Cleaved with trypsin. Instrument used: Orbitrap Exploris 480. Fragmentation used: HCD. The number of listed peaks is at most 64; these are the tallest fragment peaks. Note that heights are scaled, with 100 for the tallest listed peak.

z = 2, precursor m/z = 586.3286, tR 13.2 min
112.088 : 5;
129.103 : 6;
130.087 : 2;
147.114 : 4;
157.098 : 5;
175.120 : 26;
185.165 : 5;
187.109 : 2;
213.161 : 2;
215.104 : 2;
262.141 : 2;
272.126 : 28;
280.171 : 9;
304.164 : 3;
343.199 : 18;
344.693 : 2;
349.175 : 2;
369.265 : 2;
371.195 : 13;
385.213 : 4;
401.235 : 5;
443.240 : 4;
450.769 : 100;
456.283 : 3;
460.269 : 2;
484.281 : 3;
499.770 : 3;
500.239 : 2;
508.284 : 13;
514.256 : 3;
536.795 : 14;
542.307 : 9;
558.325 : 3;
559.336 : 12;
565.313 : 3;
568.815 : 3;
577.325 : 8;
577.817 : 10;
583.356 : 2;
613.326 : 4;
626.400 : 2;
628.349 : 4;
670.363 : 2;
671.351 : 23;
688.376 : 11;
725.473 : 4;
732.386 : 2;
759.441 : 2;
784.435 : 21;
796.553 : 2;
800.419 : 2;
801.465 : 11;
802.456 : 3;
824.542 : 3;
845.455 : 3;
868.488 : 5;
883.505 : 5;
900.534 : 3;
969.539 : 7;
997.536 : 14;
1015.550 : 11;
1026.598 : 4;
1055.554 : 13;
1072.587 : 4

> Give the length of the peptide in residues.
10 residues.

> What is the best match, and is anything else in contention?
1. VGDVIEVRER (prob. 99%)

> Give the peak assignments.
450.769: y7++
272.126: b3
175.120: y1
671.351: y5-NH3
784.435: y6-NH3
343.199: a4
536.795: y9++
997.536: b9
1055.554: y9-NH3
371.195: b4
508.284: y8++
559.336: y4
801.465: y6
688.376: y5
1015.550: y8
577.817: precursor-NH3++
542.307: y4-NH3
577.325: precursor-H2O++
969.539: a9
129.103: a2
112.088: imm(R-NH3)
868.488: b8
401.235: y6++
157.098: b2
883.505: y7-NH3
185.165: internal VI-CO
1072.587: y9
385.213: internal GDVI
443.240: y3-NH3
613.326: b6
484.281: b5
456.283: a5
304.164: y2
499.770: y8-NH3++
900.534: y7
187.109: internal DV-CO
460.269: y3
213.161: internal VI
344.693: y5++
215.104: internal DV
670.363: y5-H2O
Probable co-eluting peptide: RVLTGVVVSDK [z=2] - y1 147.114, y2 262.141, y3 349.175, b3 369.265, b6 626.400, b7 725.473, b8 824.542, b10 1026.598